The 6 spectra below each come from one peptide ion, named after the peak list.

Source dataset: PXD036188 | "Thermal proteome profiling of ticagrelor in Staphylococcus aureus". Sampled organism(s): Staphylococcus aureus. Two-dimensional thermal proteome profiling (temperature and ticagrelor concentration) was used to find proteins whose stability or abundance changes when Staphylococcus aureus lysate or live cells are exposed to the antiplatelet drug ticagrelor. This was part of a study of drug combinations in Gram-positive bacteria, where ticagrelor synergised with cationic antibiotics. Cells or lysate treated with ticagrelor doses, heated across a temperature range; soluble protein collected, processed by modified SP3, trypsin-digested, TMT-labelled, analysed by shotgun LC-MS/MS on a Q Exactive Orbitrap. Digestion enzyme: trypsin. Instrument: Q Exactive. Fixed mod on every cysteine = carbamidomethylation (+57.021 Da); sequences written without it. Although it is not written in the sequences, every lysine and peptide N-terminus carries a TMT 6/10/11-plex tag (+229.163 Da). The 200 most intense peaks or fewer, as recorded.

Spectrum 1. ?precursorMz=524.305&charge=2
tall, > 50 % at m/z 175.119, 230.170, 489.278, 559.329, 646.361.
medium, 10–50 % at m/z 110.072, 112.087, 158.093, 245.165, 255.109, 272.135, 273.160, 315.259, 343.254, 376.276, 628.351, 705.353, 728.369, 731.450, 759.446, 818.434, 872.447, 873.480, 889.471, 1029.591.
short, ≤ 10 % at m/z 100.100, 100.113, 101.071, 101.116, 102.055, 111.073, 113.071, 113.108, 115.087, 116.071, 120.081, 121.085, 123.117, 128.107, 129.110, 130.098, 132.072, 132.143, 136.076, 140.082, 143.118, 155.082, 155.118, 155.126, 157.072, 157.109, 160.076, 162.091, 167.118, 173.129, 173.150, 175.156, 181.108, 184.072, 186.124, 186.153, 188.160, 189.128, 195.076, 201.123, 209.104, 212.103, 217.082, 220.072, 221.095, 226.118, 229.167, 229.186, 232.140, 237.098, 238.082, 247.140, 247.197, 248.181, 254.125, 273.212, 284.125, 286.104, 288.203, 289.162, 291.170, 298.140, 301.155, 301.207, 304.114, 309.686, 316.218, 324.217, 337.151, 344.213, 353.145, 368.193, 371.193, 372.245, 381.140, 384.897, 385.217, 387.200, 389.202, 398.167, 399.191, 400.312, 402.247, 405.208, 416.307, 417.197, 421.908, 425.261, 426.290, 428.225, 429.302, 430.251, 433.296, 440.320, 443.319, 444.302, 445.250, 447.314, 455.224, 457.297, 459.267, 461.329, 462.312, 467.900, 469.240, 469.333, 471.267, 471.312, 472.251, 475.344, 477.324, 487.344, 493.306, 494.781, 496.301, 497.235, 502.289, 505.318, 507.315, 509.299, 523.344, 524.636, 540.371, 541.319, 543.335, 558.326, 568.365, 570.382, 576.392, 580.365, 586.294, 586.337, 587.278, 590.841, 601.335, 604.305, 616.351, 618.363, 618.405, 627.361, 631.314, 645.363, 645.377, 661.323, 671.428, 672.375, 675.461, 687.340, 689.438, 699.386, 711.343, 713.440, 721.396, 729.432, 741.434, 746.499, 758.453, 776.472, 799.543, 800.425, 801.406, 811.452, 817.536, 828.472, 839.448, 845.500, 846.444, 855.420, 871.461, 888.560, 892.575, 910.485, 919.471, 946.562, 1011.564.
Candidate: LTDSINR
Confidence in the match: secure, 99%
Mods: only the fixed ones
Backbone bonds with an ion: 6 of 6
Observed mass: 1046.595 Da
Ions assigned:
112.087,immonium R-17
157.109,y1-18
158.093,y1-17
173.129,int(SI-28)
175.119,y1
201.123,int(SI)
217.082,int(TD)
230.170,tag ion
272.135,y2-17
286.104,int(TDS-18)
289.162,y2
304.114,int(TDS)
315.259,a1
343.254,b1
385.217,y3-17
402.247,y3
416.307,a2
417.197,int(TDSI)
426.290,b2-18
444.302,b2
471.267,y4-18
472.251,y4-17
489.278,y4
541.319,b3-18
559.329,b3
586.294,y5-18
587.278,y5-17
604.305,y5
618.363,a4
628.351,b4-18
646.361,b4
687.340,y6-18
705.353,y6
731.450,a5
741.434,b5-18
759.446,b5
873.480,b6

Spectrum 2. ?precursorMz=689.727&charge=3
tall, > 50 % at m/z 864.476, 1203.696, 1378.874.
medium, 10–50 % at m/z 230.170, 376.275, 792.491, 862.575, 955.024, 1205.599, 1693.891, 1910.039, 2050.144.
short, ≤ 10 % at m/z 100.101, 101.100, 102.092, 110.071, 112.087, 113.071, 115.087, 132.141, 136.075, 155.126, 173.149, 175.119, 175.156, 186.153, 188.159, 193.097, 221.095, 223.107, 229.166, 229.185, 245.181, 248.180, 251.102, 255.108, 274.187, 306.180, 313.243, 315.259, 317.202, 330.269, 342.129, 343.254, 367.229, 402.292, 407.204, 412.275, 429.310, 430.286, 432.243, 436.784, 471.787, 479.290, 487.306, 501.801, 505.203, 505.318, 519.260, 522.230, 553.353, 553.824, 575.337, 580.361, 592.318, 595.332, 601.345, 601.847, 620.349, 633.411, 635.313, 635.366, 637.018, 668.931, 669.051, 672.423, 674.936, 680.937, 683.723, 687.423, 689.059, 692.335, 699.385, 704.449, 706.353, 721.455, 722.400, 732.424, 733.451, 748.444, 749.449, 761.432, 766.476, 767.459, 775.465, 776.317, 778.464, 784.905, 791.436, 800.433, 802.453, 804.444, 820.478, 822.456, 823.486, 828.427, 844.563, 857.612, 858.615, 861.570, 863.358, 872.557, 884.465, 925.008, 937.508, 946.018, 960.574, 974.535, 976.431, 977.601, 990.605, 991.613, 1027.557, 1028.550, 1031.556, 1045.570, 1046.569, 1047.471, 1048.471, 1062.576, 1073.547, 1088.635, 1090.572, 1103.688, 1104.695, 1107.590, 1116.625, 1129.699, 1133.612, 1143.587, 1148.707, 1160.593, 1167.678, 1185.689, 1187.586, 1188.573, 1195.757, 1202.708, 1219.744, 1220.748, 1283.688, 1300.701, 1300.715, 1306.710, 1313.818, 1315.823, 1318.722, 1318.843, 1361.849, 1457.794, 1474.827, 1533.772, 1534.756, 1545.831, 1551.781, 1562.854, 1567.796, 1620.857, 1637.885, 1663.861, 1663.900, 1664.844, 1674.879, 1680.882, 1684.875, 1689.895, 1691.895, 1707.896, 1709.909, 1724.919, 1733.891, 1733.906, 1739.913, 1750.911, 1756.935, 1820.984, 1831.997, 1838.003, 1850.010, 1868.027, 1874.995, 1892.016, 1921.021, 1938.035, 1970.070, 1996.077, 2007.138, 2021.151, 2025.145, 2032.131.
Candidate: LSYRDPEDKEK
Confidence in the match: secure, 99%
Mods: only the fixed ones
Backbone bonds with an ion: 10 of 10
Source protein: Threonine--tRNA ligase (thrS, P67584)
Protein positions: 422-432
Observed mass: 2066.159 Da
Ions assigned:
112.087,immonium R-17
136.075,immonium Y
223.107,int(SY-28)
230.170,tag ion
251.102,int(SY)
315.259,a1
342.129,int(DPE)
343.254,b1
376.275,y1
402.292,a2
407.204,int(SYR)
412.275,b2-18
430.286,b2
487.306,y2-18
505.318,y2
522.230,int(SYRD)
553.824,y5^2+
575.337,b3-18
683.723,prec-18^3+
699.385,int(PEDK)
721.455,a4
732.424,b4-17
749.449,b4
828.427,int(PEDKE)
844.563,y3-18
862.575,y3
864.476,b5
960.574,y4-17
977.601,y4
1062.576,a7
1073.547,b7-17
1088.635,y5-18
1090.572,b7
1185.689,y6-18
1187.586,b8-18
1188.573,b8-17
1203.696,y6
1205.599,b8
1300.715,y7-18
1318.722,y7
1457.794,y8-17
1474.827,y8
1545.831,b9-17
1562.854,b9
1620.857,y9-17
1637.885,y9
1663.900,a10
1674.879,b10-17
1691.895,b10
1707.896,y10-17
1724.919,y10

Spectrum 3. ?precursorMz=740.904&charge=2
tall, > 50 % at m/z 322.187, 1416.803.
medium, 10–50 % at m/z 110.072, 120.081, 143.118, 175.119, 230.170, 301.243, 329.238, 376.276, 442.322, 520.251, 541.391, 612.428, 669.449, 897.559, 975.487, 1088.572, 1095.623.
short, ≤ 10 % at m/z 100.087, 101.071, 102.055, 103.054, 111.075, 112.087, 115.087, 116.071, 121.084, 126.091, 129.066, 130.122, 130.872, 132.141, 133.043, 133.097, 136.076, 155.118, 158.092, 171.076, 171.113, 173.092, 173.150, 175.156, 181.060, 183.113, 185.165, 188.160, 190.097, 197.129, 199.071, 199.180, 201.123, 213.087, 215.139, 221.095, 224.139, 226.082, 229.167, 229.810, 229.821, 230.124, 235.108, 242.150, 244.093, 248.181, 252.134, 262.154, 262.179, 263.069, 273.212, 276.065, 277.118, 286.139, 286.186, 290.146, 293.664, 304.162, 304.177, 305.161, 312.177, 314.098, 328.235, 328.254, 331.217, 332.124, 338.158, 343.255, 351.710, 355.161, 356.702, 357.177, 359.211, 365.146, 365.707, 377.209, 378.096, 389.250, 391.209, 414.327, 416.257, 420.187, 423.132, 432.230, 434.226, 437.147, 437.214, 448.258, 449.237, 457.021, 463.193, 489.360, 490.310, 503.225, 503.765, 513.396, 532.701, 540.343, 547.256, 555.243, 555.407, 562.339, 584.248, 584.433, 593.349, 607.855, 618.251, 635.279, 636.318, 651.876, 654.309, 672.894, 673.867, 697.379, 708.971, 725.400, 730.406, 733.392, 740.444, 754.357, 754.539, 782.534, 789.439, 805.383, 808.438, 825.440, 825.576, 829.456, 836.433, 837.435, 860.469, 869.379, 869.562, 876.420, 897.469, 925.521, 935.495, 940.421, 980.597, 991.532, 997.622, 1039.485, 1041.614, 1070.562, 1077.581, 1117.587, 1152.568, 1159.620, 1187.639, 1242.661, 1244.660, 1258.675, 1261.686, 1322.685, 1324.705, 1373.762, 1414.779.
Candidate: VIVAGLDM[Oxidation]DFR
Confidence in the match: secure, 99%
Mods: oxidation on M8
Backbone bonds with an ion: 10 of 10
Source protein: Thymidine kinase (tdk, P65230)
Protein positions: 111-121
Observed mass: 1479.793 Da
Ions assigned:
101.071,int(AG-28)
112.087,immonium R-17
120.081,immonium F
121.084,immonium F isotope
129.066,int(AG)
143.118,int(VA-28)
158.092,y1-17
171.113,int(VA)
175.119,y1
230.170,tag ion
242.150,int(AGL)
263.069,int(DM[Oxidation])
286.139,int(GLD)
301.243,a1
304.177,y2-18
305.161,y2-17
322.187,y2
329.238,b1
357.177,int(AGLD)
378.096,int(DM[Oxidation]D)
414.327,a2
420.187,y3-17
437.214,y3
442.322,b2
513.396,a3
520.251,y9^2+
541.391,b3
584.248,y4
584.433,a4
612.428,b4
635.279,y5-64
669.449,b5
754.539,a6
782.534,b6
805.383,y7-64
869.379,y7
869.562,a7
876.420,y8-64
897.559,b7
940.421,y8
975.487,y9-64
980.597,b8-64
1039.485,y9
1088.572,y10-64
1095.623,b9-64
1152.568,y10
1159.620,b9

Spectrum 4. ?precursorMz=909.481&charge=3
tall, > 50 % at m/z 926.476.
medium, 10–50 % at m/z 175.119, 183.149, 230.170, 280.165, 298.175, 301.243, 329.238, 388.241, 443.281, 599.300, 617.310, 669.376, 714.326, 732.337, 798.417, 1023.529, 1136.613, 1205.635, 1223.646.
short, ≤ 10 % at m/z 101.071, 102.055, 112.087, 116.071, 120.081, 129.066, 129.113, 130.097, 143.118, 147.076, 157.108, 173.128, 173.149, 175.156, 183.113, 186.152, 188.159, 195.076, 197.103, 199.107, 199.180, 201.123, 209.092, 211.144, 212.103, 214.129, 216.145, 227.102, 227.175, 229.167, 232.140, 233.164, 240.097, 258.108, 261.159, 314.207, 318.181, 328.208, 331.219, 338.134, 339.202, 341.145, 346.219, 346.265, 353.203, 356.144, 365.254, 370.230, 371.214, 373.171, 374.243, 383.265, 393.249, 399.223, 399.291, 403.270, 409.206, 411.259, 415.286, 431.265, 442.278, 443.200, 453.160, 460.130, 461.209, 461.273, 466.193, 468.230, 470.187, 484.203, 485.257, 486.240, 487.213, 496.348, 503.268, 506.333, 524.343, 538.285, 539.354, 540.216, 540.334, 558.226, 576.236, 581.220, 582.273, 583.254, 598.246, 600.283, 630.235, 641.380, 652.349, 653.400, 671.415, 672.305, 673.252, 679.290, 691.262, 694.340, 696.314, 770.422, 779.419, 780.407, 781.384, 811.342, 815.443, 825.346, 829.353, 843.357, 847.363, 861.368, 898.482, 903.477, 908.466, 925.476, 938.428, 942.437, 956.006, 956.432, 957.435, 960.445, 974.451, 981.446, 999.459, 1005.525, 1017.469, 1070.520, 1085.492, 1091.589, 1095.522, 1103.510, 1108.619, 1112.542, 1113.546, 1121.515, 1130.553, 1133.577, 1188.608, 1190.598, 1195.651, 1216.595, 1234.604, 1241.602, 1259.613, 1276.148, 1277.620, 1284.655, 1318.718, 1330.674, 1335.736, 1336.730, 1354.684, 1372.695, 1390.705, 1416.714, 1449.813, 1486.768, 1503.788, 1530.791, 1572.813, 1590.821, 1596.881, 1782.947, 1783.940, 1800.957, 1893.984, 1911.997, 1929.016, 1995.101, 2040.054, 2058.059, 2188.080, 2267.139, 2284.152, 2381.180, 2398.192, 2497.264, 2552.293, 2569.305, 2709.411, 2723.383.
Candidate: VNPEEQPISILFLGIDDNDGRR
Confidence in the match: secure, 99%
Mods: only the fixed ones
Backbone bonds with an ion: 21 of 21
Observed mass: 2725.421 Da
Ions assigned:
101.071,immonium Q
102.055,immonium E
112.087,immonium R-17
120.081,immonium F
129.113,immonium R
157.108,y1-18
173.128,int(IS-28)
175.119,y1
183.113,int(IS-18)
183.149,int(PI-28)
199.107,int(PE-28)
199.180,int(IL-28)
201.123,int(IS)
209.092,int(PE-18)
211.144,int(PI)
212.103,int(NP)
214.129,int(GR)
227.102,int(PE)
227.175,int(IL)
230.170,tag ion
233.164,int(LF-28)
240.097,int(EQ-18)
258.108,int(EQ)
261.159,int(LF)
280.165,int(PIS-18)
298.175,int(PIS)
301.243,a1
314.207,int(ISI)
318.181,int(FLG)
329.238,b1
331.219,y2
338.134,int(PEE-18)
339.202,int(QPI)
341.145,int(NPE)
356.144,int(PEE)
370.230,y3-18
371.214,y3-17
374.243,int(ILF)
388.241,y3
399.223,int(LGID)
411.259,int(PISI)
415.286,a2
431.265,int(LFLG)
443.200,int(NDGR)
443.281,b2
460.130,int(DDND)
461.273,int(SILF)
470.187,int(NPEE)
484.203,int(PEEQ)
485.257,y4-18
486.240,y4-17
503.268,y4
524.343,int(PISIL)
540.334,b3
599.300,y5-18
600.283,y5-17
617.310,y5
641.380,a4
652.349,b4-17
669.376,b4
671.415,int(PISILF)
694.340,int(PEEQPI)
714.326,y6-18
732.337,y6
770.422,a5
780.407,b5-18
798.417,b5
829.353,y7-18
847.363,y7
898.482,a6
903.477,prec-18^3+
926.476,b6
942.437,y8-18
956.006,y17-18^2+
960.445,y8
999.459,y9-18
1005.525,b7-18
1017.469,y9
1023.529,b7
1108.619,a8
1112.542,y10-18
1113.546,y10-18 isotope
1130.553,y10
1133.577,y20-18^2+
1136.613,b8
1190.598,y21-18^2+
1195.651,a9
1205.635,b9-18
1223.646,b9
1259.613,y11-18
1277.620,y11
1318.718,b10-18
1336.730,b10
1372.695,y12-18
1390.705,y12
1449.813,b11
1486.768,y13-17
1503.788,y13
1572.813,y14-18
1590.821,y14
1596.881,b12
1782.947,y16-18
1783.940,y16-17
1800.957,y16
1911.997,y17-17
1929.016,y17
1995.101,b16
2040.054,y18-18
2058.059,y18
2267.139,y20-17
2284.152,y20
2381.180,y21-17
2398.192,y21
2552.293,b21

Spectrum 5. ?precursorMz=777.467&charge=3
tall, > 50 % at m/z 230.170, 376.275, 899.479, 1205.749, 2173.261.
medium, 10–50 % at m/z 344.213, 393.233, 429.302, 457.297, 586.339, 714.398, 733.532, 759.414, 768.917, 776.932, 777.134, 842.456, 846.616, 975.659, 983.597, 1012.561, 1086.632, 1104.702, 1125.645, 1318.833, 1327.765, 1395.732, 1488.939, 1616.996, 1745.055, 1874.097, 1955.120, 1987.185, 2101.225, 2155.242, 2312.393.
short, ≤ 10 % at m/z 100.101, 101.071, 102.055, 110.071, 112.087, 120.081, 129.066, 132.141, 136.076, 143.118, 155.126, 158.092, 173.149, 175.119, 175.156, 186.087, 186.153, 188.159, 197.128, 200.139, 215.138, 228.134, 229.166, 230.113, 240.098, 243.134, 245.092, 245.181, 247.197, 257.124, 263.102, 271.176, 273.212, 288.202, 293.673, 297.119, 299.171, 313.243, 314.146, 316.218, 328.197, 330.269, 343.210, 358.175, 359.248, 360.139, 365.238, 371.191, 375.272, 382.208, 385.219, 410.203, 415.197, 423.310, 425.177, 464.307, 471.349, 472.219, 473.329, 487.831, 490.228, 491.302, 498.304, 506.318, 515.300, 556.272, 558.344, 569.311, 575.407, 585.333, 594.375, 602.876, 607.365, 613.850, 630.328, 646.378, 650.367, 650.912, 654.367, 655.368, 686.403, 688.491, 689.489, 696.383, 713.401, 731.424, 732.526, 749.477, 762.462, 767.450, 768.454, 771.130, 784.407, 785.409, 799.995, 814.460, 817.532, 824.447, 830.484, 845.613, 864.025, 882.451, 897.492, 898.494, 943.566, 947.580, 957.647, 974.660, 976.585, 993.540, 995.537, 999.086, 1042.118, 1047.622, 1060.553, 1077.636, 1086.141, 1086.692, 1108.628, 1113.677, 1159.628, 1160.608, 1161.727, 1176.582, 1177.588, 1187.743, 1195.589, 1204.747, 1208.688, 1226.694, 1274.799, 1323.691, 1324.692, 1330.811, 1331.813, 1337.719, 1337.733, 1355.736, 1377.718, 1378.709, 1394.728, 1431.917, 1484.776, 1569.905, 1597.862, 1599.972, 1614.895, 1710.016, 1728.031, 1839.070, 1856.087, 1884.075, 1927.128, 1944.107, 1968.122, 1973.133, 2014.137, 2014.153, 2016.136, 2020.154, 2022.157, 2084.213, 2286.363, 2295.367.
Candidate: NIEQQGLLTEELKK
Confidence in the match: secure, 99%
Mods: only the fixed ones
Backbone bonds with an ion: 13 of 13
Observed mass: 2329.379 Da
Ions assigned:
101.071,immonium Q
102.055,immonium E
158.092,int(QG-28)
186.087,int(QG)
197.128,int(LT-18)
215.138,int(LT)
230.170,tag ion
243.134,int(IE)
257.124,int(QQ)
299.171,int(QGL)
314.146,int(QQG)
316.218,a1
344.213,b1
359.248,y1-17
360.139,int(TEE)
371.191,int(IEQ)
376.275,y1
429.302,a2
457.297,b2
471.349,int(LK)
558.344,a3
569.311,b3-17
586.339,b3
594.375,y6-18^2+
650.912,y7-18^2+
686.403,a4
696.383,b4-18
714.398,b4
733.532,y2
799.995,y10-18^2+
814.460,a5
824.447,b5-18
842.456,b5
846.616,y3
864.025,y11-18^2+
882.451,b6-17
899.479,b6
957.647,y4-18
975.659,y4
995.537,b7-17
1012.561,b7
1086.692,y5-18
1104.702,y5
1108.628,b8-17
1125.645,b8
1187.743,y6-18
1205.749,y6
1208.688,b9-18
1226.694,b9
1318.833,y7
1337.719,b10-18
1355.736,b10
1431.917,y8
1484.776,b11
1488.939,y9
1597.862,b12
1599.972,y10-17
1616.996,y10
1728.031,y11-17
1745.055,y11
1856.087,y12-18
1874.097,y12
1927.128,a13
1955.120,b13
1987.185,y13

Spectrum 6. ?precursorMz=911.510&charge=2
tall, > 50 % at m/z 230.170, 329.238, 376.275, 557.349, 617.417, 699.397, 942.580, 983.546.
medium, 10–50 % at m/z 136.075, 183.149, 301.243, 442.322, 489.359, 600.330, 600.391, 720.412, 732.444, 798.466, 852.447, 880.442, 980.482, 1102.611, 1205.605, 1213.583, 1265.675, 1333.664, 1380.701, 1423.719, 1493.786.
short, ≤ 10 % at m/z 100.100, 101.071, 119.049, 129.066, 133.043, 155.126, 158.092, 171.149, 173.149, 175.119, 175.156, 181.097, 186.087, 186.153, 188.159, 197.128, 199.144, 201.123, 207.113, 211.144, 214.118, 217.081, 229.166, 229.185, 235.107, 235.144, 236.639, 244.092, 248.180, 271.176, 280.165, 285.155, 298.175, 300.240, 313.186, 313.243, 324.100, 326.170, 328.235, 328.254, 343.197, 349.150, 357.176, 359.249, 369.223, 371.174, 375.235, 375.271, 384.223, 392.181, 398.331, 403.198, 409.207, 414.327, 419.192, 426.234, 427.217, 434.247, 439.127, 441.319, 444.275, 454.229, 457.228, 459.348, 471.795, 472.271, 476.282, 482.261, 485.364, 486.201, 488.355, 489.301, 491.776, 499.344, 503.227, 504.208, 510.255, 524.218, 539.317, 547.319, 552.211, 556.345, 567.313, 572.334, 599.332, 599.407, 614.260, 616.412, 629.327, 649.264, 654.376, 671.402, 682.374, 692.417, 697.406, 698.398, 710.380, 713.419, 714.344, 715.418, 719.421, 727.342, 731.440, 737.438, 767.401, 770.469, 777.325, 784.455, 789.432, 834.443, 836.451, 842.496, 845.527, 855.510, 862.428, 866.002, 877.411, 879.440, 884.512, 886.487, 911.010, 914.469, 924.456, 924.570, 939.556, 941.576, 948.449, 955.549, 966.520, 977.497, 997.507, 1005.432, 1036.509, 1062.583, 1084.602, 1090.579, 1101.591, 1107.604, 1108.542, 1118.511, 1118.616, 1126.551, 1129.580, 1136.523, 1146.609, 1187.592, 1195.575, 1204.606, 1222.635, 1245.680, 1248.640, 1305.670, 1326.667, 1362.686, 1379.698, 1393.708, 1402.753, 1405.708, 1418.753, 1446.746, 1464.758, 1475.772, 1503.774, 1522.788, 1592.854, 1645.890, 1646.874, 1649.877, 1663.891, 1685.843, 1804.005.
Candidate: VIDYCPIDQIK
Confidence in the match: secure, 99%
Mods: only the fixed ones
Backbone bonds with an ion: 10 of 10
Observed mass: 1821.005 Da
Ions assigned:
101.071,immonium Q
133.043,immonium C(cam)
136.075,immonium Y
183.149,int(PI-28)
211.144,int(PI)
230.170,tag ion
244.092,int(DQ)
301.243,a1
324.100,int(YC)
326.170,int(PID)
329.238,b1
357.176,int(IDQ)
359.249,y1-17
371.174,int(CPI)
376.275,y1
392.181,int(IDY)
414.327,a2
439.127,int(DYC)
442.322,b2
454.229,int(PIDQ)
471.795,y6^2+
486.201,int(CPID)
489.359,y2
552.211,int(IDYC)
557.349,b3
567.313,int(PIDQI)
599.407,y3-18
600.391,y3-17
617.417,y3
692.417,a4
715.418,y4-17
720.412,b4
732.444,y4
845.527,y5
852.447,a5
862.428,b5-18
880.442,b5
924.570,y6-18
942.580,y6
977.497,b6
1062.583,a7
1084.602,y7-18
1090.579,b7
1102.611,y7
1187.592,b8-18
1205.605,b8
1248.640,y8-17
1265.675,y8
1305.670,a9
1333.664,b9
1362.686,y9-18
1380.701,y9
1418.753,a10
1446.746,b10
1475.772,y10-18
1493.786,y10